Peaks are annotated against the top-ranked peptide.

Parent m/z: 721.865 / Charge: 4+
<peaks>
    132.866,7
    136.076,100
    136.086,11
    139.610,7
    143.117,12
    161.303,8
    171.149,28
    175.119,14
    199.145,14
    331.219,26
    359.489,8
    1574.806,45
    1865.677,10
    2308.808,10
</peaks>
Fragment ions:
Y immonium	136.076
y13	1574.806
a2	171.149
y2	331.219
y1	175.119
b2	199.145
What it could be:
1) VVGISDAYGGLYDPEGLDIDYLLDRR	60%
2) another sequence or form	40%

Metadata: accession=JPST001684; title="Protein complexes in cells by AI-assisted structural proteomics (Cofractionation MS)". The sample is from Bacillus subtilis subsp. subtilis str. 168. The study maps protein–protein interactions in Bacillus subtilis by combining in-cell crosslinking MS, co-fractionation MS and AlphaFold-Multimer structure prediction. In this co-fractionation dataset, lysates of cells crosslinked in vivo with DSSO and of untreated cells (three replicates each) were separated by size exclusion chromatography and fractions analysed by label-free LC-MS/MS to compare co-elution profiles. Recorded for this sample: strain: 168. The proteins were cleaved with trypsin. Instrument used: Q Exactive.